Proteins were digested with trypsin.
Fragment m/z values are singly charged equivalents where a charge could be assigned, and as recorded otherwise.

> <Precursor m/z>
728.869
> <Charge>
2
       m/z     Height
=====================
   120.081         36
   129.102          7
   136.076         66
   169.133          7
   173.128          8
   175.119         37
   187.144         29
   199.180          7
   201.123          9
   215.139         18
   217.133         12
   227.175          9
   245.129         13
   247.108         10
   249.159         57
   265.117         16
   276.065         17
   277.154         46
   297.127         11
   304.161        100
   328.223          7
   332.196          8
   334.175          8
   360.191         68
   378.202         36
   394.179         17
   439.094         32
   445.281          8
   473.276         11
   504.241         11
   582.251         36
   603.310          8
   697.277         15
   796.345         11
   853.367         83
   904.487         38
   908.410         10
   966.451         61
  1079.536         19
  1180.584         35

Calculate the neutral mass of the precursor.
(m/z − 1.00728) × 2 = 1455.723 Da.

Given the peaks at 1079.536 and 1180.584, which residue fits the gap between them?
Difference 101.048, in line with threonine (T) (residue mass 101.048).

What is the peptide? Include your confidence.
1. IYTILGVDYDER	very high

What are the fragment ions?
  136.076 imm(Y)
  175.119 y1
  187.144 internal-TI-CO
  199.180 internal-IL-CO
  215.139 internal-TI
  227.175 internal-IL
  247.108 internal-YT-H2O
  249.159 a2
  265.117 internal-YT
  277.154 b2
  304.161 y2
  328.223 internal-TIL
  360.191 b3-H2O
  378.202 b3
  473.276 b4-H2O
  582.251 y4
  697.277 y5
  796.345 y6
  853.367 y7
  966.451 y8
  1079.536 y9
  1180.584 y10

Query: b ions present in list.
b2 and b3.